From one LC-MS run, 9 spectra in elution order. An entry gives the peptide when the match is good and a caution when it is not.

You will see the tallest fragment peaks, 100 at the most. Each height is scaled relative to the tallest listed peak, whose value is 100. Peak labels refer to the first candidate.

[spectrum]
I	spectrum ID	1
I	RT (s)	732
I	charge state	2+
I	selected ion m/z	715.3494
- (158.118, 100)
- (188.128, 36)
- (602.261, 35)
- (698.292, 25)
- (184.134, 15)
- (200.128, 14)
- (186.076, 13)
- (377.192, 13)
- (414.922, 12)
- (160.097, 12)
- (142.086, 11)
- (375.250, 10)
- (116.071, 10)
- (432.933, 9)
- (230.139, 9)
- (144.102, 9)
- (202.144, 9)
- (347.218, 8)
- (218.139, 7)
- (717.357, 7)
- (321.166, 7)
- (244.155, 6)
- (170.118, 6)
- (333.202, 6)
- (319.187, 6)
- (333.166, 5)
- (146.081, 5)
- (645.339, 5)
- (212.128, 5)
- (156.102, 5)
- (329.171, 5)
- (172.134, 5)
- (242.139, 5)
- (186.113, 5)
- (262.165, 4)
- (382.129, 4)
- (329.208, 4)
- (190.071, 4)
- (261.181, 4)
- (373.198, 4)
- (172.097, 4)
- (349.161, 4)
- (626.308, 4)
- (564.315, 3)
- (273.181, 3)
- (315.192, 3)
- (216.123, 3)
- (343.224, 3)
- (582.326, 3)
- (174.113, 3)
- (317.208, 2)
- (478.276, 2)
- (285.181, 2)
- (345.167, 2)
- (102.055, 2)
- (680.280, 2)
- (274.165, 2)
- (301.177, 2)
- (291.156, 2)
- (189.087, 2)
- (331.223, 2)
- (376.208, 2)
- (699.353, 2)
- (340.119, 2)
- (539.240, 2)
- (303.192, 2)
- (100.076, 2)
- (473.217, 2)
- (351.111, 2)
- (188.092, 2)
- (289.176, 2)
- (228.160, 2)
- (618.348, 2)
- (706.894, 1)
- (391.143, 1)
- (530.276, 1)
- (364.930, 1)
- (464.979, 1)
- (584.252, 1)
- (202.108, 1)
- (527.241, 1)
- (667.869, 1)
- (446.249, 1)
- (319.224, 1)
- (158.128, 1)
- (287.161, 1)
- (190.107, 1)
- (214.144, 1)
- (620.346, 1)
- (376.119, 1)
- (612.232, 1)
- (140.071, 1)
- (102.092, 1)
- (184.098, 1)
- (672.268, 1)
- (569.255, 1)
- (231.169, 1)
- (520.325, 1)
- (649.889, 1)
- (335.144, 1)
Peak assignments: no ion series assigned
Assignment: no confident match

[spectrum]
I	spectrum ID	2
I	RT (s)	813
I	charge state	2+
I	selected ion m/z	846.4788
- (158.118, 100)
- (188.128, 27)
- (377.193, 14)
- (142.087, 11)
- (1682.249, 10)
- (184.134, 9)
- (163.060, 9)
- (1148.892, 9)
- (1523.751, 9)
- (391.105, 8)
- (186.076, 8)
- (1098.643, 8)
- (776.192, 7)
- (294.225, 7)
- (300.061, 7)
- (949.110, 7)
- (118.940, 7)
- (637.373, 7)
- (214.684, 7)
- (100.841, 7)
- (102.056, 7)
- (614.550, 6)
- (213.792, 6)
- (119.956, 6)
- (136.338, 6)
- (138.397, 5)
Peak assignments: no ion series assigned
Assignment: unassigned

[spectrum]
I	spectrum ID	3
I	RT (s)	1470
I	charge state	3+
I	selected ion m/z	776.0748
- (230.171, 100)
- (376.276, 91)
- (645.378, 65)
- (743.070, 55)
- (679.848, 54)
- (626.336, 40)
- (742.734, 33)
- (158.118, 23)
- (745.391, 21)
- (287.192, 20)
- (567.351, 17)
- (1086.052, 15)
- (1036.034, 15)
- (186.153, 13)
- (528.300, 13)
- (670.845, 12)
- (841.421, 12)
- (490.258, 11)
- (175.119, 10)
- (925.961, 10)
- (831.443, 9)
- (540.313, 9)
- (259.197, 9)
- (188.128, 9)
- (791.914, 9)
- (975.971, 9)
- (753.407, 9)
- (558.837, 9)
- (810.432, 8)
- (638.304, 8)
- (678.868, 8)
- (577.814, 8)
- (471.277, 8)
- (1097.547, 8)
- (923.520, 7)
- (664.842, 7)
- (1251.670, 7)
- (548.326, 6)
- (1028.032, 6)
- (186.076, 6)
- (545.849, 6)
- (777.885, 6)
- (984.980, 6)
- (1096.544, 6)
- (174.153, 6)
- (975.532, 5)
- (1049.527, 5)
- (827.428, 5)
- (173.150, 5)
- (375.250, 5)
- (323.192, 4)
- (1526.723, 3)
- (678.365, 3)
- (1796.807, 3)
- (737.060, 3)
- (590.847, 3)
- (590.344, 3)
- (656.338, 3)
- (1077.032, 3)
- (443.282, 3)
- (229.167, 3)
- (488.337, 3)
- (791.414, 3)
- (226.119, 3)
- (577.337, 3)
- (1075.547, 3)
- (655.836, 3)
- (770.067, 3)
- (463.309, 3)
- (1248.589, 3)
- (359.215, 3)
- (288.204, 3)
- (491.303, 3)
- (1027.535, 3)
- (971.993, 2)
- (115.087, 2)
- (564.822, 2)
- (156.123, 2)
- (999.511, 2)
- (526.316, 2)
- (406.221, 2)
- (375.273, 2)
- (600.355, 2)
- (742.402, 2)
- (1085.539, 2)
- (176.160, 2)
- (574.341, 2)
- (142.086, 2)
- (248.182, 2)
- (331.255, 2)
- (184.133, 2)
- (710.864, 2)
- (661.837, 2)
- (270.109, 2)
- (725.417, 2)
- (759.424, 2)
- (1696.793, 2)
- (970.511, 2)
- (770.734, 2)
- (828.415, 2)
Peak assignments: no ion series assigned
Assignment: not identified

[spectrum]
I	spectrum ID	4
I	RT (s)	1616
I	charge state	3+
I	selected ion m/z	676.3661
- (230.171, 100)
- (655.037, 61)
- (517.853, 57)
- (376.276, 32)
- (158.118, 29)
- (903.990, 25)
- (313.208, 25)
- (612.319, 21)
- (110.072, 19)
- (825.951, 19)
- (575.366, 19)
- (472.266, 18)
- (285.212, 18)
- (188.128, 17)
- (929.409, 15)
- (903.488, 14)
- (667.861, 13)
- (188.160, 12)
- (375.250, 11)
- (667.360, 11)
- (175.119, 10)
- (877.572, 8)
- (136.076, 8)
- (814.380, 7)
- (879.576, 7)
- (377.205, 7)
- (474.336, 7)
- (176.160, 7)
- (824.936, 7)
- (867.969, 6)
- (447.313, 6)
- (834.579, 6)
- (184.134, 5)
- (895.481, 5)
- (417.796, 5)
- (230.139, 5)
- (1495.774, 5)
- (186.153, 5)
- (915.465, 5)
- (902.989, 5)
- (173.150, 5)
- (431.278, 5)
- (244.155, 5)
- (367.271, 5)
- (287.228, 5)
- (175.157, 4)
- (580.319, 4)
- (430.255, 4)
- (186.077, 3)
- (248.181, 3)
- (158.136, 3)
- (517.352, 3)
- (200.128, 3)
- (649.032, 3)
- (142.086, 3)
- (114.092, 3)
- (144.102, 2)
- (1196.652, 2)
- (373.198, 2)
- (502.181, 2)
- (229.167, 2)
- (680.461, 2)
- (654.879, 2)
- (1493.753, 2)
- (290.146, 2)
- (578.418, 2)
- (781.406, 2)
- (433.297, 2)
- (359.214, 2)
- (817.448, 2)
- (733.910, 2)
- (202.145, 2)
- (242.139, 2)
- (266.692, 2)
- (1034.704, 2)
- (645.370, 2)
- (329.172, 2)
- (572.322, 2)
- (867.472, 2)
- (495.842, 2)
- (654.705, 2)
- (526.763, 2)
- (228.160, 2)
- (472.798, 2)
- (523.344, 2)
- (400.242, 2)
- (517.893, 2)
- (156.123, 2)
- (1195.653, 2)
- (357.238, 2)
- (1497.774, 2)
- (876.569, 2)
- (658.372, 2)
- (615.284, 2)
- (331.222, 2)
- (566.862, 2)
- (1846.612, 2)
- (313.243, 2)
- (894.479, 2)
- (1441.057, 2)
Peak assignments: 230.171: intact tag, 367.271: y2²⁺, 376.276: y1, 377.205: b1, 417.796: y3²⁺, 474.336: y4²⁺, 502.181: int PSDSD, 517.853: y5²⁺, 575.366: y6²⁺, 612.319: b4-CH4SO, 655.037: p-CH4SO³⁺, 733.910: y9²⁺, 814.380: b6-CH4SO, 825.951: y11²⁺, 834.579: y3, 929.409: b7-CH4SO, 1034.704: y5
Assignment: (+229.16)-M(+15.99)PSDSDDSLTK(+229.16)K(+229.16)
How sure: likely, 75%

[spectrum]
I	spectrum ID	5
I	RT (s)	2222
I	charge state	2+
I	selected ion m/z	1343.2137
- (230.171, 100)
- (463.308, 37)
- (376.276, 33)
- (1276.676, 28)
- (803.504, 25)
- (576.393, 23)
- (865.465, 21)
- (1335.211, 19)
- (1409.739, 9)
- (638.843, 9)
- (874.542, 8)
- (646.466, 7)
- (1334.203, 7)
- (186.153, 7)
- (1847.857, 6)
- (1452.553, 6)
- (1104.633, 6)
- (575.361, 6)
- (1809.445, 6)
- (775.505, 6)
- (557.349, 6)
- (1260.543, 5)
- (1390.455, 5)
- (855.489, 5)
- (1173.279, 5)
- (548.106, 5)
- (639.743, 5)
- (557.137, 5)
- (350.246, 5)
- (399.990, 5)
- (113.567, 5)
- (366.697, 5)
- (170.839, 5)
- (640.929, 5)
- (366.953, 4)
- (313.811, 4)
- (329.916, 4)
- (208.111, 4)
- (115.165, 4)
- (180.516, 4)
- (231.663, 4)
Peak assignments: 230.171: intact tag, 376.276: y1, 463.308: y2, 576.393: y3, 646.466: a2, 775.505: a3, 803.504: b3, 865.465: y5, 874.542: b4, 1104.633: b6, 1276.676: b8, 1334.203: p-H2O²⁺
Assignment: (+229.16)-SK(+229.16)EATEGDTTTLQC(+57.02)ELSK(+229.16)
How sure: probable, 90%
Intensity explained: 64% | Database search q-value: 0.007 | Protein's organism: Mus musculus | Order not fixed by the main ion series: S1-E3, T5-E6, G7-D8, T9-Q13, C14-E15

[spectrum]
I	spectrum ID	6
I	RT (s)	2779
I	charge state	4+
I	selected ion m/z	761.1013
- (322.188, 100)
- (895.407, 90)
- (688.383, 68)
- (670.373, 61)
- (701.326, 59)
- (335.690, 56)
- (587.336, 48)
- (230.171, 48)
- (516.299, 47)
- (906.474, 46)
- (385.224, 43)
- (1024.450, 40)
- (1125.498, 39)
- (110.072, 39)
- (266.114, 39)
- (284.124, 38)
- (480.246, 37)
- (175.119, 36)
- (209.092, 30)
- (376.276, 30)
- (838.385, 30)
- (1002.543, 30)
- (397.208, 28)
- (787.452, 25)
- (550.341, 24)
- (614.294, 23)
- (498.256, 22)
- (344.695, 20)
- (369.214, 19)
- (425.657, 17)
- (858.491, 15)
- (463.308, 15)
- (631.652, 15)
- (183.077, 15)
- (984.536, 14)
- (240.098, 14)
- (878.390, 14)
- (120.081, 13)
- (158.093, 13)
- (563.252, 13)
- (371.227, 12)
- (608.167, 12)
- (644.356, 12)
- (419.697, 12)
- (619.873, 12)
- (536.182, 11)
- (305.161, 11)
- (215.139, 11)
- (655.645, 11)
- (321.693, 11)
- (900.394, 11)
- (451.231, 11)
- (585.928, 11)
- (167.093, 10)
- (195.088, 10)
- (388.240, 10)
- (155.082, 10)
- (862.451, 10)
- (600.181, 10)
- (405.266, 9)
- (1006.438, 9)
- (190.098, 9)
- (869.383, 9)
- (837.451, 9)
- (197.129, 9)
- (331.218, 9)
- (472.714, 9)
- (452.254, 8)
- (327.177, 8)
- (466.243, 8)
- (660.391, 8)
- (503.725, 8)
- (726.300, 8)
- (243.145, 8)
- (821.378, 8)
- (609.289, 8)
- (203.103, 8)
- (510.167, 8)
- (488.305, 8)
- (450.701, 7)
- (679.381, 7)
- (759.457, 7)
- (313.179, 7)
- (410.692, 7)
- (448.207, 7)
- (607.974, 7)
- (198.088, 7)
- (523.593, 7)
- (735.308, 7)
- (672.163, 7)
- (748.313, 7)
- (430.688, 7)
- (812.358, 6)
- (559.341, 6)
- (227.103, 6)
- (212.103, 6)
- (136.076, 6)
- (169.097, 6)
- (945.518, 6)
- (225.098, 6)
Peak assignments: no ion series assigned
Assignment: no peptide assigned

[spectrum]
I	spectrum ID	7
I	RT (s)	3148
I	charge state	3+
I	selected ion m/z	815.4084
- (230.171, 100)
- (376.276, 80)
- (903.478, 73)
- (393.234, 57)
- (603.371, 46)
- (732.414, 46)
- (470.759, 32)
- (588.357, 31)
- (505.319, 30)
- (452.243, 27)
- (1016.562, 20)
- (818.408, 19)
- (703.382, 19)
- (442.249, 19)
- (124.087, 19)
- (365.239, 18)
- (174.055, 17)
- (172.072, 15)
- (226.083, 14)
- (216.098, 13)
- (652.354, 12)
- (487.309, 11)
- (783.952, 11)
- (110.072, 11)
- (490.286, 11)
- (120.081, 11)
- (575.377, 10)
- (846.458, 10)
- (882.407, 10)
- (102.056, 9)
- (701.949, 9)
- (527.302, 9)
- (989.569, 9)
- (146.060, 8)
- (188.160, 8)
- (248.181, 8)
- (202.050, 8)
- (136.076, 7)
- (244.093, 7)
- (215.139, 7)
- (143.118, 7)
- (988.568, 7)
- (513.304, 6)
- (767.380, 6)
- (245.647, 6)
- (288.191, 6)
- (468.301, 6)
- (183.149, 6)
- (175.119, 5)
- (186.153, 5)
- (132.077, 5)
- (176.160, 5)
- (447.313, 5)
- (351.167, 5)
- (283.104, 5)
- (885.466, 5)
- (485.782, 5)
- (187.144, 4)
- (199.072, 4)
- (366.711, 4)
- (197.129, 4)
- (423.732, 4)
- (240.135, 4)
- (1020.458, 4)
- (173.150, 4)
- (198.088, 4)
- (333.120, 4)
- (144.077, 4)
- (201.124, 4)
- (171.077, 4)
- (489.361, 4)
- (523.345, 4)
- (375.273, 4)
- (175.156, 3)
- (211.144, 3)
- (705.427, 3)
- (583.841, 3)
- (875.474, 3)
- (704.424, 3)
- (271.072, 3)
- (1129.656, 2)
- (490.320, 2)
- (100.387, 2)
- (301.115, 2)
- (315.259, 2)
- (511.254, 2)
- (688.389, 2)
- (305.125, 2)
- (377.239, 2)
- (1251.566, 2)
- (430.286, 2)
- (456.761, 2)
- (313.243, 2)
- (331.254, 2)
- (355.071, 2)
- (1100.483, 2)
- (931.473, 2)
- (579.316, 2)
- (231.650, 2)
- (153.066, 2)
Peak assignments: no ion series assigned
Assignment: no peptide assigned

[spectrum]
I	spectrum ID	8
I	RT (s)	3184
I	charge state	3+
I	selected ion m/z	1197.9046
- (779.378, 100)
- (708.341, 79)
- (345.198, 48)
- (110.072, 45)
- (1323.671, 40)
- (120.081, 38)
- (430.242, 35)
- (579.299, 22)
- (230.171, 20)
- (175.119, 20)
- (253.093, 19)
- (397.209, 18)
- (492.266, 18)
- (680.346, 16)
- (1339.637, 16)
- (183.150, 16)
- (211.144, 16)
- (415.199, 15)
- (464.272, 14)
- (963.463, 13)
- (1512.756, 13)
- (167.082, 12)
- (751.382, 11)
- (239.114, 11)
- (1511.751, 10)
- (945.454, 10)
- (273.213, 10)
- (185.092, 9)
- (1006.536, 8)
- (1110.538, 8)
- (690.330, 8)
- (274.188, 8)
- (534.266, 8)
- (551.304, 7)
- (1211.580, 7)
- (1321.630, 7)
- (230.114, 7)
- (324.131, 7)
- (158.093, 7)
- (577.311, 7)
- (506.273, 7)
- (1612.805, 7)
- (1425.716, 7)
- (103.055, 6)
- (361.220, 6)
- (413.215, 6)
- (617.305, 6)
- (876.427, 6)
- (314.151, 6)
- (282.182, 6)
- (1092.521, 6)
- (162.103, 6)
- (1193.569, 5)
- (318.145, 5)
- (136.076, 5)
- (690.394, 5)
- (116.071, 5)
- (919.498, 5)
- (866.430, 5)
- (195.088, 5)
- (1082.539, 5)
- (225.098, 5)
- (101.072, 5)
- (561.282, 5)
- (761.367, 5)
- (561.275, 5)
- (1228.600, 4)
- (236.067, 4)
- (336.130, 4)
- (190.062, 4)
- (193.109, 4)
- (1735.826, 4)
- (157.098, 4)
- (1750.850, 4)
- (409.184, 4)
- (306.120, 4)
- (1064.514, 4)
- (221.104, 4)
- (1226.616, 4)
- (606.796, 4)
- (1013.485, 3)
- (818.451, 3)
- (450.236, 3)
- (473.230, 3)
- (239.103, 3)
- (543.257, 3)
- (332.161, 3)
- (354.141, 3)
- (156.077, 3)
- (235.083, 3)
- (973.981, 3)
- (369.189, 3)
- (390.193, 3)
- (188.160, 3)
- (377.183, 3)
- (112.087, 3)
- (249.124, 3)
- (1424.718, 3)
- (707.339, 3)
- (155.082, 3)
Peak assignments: no ion series assigned
Assignment: no confident match

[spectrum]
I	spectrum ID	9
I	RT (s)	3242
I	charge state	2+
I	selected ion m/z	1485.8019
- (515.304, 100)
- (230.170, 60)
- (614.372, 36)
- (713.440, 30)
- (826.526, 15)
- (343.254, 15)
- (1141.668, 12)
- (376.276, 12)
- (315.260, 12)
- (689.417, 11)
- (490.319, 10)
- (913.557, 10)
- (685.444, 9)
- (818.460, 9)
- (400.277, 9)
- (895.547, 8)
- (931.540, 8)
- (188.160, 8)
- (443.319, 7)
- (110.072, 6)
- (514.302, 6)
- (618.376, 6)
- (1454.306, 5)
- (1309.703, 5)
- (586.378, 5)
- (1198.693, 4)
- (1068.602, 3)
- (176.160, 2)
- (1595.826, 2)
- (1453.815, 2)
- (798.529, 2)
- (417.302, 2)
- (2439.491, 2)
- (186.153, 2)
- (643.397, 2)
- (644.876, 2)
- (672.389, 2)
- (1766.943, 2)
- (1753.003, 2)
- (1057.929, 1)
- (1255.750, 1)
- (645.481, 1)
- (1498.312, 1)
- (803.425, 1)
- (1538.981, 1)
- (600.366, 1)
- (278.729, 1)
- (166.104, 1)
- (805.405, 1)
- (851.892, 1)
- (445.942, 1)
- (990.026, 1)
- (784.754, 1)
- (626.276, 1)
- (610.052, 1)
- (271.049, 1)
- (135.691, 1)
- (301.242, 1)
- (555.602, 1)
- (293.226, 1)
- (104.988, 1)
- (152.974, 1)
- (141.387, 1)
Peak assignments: 110.072: H immonium, 230.170: intact tag, 315.260: a1, 343.254: b1, 376.276: y1, 400.277: b2, 490.319: y2, 515.304: b3, 586.378: a4, 600.366: y3-H2O, 614.372: b4, 618.376: y3, 672.389: y4-NH3, 685.444: a5, 689.417: y4, 713.440: b5, 798.529: a6, 818.460: y5, 826.526: b6, 895.547: b7-H2O, 913.557: b7, 931.540: y6, 1068.602: y7, 1141.668: b9, 1198.693: b10, 1309.703: y10-CH4SO, 1453.815: p-CH4SO²⁺, 1454.306: p-CH4SO²⁺ 13C
Assignment: (+229.16)-IGDVVLSIDGISAQGM(+15.99)THLEAQNK(+229.16)
How sure: confident, 99%
Intensity explained: 86% | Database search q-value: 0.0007 | Protein's organism: Mus musculus | Order not fixed by the main ion series: I8-D9, I11-T17

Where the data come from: Biological source: Mus musculus. Experimental condition: strain: C57BL/6 background; material: tibialis anterior muscle; health: mixed: healthy and Duchenne muscular dystrophy models; multiplexed genotypes: wild type, mdx, mdx52 (3 mice each); fraction: IEF fraction 42. Digest: trypsin. The fragmentation method was HCD, and the measurements were made on Q Exactive.